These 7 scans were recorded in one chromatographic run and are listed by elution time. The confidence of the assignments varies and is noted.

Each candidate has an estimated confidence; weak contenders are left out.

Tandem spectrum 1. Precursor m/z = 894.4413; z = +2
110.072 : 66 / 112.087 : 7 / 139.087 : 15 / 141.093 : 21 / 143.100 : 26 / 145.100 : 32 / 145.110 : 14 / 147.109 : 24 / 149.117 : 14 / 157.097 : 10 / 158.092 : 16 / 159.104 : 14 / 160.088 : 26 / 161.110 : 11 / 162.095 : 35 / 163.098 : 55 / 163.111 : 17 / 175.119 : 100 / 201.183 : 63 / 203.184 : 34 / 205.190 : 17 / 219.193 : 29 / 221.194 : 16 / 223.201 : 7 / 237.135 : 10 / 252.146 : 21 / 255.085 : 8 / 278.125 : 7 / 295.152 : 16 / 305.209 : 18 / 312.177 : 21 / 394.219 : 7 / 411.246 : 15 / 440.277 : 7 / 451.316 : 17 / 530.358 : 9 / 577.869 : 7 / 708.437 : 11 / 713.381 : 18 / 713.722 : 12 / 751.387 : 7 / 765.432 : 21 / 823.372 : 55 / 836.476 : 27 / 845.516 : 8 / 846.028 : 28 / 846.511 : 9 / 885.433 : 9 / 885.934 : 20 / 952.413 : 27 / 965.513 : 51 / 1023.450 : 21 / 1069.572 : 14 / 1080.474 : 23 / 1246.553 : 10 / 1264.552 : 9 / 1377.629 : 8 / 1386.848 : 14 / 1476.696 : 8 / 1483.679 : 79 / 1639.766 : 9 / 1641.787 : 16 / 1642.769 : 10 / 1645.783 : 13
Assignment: (itraq8)-Q(-nh3)EYDEAGPSIVHR
Chance of being right: 70%
Runners-up: none of these [30%]
Peak annotations: 175.12 (y_1), 110.07 (H immonium), 823.37 (b_4), 965.51 (y_9), 836.48 (y_8), 952.41 (b_5), 1080.47 (b_7), 1023.45 (b_6), 312.18 (y_2), 765.43 (y_7), 885.93 (precursor-NH3(2+)), 305.21 (intact tag), 158.09 (y_1-NH3), 295.15 (y_2-NH3), 411.25 (y_3), 1246.55 (b_9-H2O), 885.43 (precursor-H2O(2+)), 1264.55 (b_9), 1377.63 (b_10), 1476.70 (b_11), 394.22 (y_3-NH3), 112.09 (R-NH3 immonium)

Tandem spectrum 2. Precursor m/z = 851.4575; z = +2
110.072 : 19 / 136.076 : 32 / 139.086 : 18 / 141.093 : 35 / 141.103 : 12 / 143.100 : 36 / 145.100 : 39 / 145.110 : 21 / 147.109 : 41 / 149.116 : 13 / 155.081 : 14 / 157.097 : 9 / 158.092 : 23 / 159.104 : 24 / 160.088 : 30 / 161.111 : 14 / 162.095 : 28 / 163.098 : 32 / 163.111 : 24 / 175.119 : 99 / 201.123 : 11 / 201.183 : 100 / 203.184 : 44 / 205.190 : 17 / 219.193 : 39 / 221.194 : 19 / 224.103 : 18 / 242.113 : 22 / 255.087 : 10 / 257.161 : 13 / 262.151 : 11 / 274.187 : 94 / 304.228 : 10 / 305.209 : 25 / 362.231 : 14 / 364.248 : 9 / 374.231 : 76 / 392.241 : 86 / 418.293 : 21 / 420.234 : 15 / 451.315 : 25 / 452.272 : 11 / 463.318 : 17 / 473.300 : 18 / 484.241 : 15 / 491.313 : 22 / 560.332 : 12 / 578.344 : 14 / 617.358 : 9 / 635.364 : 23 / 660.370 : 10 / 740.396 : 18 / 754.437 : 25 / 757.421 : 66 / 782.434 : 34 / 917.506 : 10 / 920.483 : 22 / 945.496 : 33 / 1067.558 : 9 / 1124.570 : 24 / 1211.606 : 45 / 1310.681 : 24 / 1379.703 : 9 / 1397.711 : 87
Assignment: (itraq8)-SVSGFYPGSIEVR
Chance of being right: 99%
Peak annotations: 175.12 (y_1), 274.19 (y_2), 392.24 (b_1), 757.42 (y_7), 1211.61 (y_11), 782.43 (b_5), 945.50 (b_6), 136.08 (Y immonium), 754.44 (a_5), 1124.57 (y_10), 1310.68 (y_12), 635.36 (b_4), 158.09 (y_1-NH3), 242.11 (internal-PGS), 491.31 (b_2), 920.48 (y_8), 224.10 (internal-PGS-H2O), 473.30 (b_2-H2O), 740.40 (y_7-NH3), 463.32 (a_2), 484.24 (internal-PGSIE), 578.34 (b_3), 155.08 (internal-PG), 257.16 (y_2-NH3), 560.33 (b_3-H2O), 201.12 (internal-SI), 660.37 (y_6), 917.51 (a_6), 617.36 (b_4-H2O), 364.25 (a_1), 1067.56 (y_9)

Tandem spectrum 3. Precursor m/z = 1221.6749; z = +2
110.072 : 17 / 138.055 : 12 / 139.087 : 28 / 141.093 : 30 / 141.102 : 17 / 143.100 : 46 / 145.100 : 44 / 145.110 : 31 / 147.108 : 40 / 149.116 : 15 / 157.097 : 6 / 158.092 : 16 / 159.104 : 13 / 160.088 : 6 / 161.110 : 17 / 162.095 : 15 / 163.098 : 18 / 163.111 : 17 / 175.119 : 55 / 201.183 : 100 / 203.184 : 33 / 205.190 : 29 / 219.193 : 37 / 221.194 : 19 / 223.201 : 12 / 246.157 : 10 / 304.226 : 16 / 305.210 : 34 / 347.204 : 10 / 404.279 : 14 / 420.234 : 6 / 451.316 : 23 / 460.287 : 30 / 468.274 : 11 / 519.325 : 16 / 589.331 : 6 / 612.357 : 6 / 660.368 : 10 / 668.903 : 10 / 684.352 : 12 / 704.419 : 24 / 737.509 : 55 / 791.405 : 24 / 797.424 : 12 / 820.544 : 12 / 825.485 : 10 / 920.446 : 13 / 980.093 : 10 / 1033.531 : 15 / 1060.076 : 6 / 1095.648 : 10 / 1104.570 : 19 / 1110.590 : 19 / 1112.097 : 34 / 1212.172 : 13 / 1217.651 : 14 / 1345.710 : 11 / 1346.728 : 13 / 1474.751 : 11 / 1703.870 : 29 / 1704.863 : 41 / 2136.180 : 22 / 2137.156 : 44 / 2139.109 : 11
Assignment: (itraq8)-K(itraq8)TQEQLALEMAELTAR picked at isotope +2
Chance of being right: 90%
Peak annotations: 737.51 (b_1), 175.12 (y_1), 1704.86 (y_15+i), 305.21 (intact tag), 460.29 (y_4), 1703.87 (y_15), 791.41 (y_7), 1104.57 (y_10), 158.09 (y_1-NH3), 1033.53 (y_9), 1217.65 (y_11), 1212.17 (precursor-NH3(2+)), 920.45 (y_8), 820.54 (b_2-H2O), 1474.75 (y_13), 1345.71 (y_12), 660.37 (y_6), 1095.65 (b_4), 347.20 (y_3), 825.49 (b_9(2+)), 246.16 (y_2), 589.33 (y_5)

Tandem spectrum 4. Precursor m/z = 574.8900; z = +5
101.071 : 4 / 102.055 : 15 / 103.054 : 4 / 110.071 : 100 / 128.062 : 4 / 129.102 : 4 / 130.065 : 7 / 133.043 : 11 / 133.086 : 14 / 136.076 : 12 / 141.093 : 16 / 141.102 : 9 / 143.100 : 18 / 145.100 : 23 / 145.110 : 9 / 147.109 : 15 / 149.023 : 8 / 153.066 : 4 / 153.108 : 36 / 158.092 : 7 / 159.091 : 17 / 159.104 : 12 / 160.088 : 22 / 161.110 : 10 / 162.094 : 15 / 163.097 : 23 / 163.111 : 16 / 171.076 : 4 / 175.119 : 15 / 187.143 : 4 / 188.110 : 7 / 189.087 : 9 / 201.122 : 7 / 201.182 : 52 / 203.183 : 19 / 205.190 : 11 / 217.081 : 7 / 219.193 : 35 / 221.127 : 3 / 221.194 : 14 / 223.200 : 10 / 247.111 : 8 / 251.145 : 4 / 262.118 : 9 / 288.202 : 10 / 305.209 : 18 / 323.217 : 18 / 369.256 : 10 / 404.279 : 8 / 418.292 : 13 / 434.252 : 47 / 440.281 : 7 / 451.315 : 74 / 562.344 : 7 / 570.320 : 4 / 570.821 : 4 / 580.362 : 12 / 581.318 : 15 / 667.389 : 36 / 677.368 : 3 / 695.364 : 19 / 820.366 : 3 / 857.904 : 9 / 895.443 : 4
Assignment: (itraq8)-EFNAETFTFHADIC(cam)TLSEK(itraq8) picked at isotope +2
Chance of being right: 90%
Peak annotations: 110.07 (H immonium), 451.32 (y_1), 434.25 (b_1), 667.39 (y_3), 695.36 (b_3), 305.21 (intact tag), 102.06 (E immonium), 581.32 (b_2), 580.36 (y_2), 133.04 (C(cam) immonium), 857.90 (b_12(2+)), 562.34 (y_2-H2O), 895.44 (b_5)

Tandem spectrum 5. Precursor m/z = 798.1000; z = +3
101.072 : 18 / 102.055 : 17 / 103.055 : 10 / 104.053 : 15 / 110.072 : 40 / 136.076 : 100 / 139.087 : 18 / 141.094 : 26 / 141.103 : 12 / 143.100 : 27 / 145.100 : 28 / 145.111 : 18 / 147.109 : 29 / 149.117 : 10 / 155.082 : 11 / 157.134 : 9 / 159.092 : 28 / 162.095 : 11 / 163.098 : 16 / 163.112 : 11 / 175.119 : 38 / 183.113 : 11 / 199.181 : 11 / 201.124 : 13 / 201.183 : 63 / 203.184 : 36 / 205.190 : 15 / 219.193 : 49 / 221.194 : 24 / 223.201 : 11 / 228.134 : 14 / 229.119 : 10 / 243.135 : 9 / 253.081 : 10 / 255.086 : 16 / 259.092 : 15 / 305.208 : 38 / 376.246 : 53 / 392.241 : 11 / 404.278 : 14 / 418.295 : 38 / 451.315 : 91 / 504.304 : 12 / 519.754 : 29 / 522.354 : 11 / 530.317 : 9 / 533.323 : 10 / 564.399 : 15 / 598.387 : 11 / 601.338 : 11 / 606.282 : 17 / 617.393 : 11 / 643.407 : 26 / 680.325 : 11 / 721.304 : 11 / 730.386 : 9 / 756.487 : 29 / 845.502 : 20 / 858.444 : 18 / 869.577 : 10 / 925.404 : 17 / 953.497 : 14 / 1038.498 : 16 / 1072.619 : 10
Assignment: (itraq8)-APGIILLDEATSALDTSNER picked at isotope +2
Chance of being right: 80%
Runners-up: none of these [20%]
Peak annotations: 376.25 (b_1), 175.12 (y_1), 305.21 (intact tag), 756.49 (b_5), 643.41 (b_4), 102.06 (E immonium), 606.28 (y_5), 721.30 (y_6), 869.58 (b_6), 530.32 (b_3)

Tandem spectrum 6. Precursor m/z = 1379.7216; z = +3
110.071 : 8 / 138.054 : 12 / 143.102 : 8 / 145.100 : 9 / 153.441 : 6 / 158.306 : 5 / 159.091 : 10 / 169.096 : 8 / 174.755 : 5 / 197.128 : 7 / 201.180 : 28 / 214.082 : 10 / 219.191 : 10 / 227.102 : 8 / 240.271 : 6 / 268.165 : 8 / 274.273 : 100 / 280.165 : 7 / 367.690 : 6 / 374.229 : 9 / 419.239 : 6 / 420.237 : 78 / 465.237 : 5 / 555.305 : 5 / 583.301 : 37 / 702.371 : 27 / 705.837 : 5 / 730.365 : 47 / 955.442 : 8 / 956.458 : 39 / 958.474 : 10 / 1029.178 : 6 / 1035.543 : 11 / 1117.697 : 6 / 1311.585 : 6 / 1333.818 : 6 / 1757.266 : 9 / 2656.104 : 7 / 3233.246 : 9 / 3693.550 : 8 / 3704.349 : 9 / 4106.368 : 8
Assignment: (itraq8)-DGAWGAFRHFLLEEDK(itraq8)PEEPTAHAFVSTLTR picked at isotope +1
Chance of being right: 55%
Runners-up: none of these [45%]
Peak annotations: 420.24 (b_1), 583.30 (b_8(2+)), 958.47 (b_14-H2O(2+)), 159.09 (W immonium), 110.07 (H immonium), 280.17 (y_5-H2O(2+))

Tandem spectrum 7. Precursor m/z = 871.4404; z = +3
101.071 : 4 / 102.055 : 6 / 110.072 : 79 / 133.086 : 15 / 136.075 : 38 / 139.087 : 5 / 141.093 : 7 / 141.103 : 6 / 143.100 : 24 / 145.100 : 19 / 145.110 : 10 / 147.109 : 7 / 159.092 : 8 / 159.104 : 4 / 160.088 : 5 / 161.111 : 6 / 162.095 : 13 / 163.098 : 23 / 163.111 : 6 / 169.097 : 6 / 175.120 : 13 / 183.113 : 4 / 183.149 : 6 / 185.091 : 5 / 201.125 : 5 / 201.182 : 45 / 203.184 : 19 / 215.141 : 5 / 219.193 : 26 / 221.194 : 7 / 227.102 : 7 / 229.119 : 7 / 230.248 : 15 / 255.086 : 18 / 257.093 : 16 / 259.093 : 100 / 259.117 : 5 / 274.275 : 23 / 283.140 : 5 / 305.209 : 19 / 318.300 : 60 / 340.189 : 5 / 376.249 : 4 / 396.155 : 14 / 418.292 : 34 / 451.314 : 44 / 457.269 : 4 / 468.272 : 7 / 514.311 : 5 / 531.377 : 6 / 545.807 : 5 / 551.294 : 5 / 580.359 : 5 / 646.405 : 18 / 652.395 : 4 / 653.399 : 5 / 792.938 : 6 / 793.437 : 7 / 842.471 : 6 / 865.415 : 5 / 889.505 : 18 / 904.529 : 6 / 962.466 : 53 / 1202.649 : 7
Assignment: (itraq8)-LIDWGLAEFYHPGQEYNVR picked at isotope +1
Chance of being right: 99%
Peak annotations: 110.07 (H immonium), 962.47 (y_8), 136.08 (Y immonium), 418.29 (b_1), 305.21 (intact tag), 889.51 (b_5), 646.41 (b_3), 175.12 (y_1), 159.09 (W immonium), 1202.65 (b_8), 531.38 (b_2), 102.06 (E immonium), 865.42 (y_7), 551.29 (y_4), 283.14 (internal-PGQ), 101.07 (Q immonium)

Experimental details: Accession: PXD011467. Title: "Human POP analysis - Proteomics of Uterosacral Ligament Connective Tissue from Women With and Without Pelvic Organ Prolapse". The sample derives from Homo sapiens. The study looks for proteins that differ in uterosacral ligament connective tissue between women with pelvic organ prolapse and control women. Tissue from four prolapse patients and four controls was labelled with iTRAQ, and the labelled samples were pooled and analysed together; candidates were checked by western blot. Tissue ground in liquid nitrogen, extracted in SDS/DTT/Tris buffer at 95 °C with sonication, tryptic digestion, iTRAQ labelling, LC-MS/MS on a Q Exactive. Sample conditions: material: uterosacral ligament connective tissue. The peptides result from digestion with trypsin. Recorded on Q Exactive.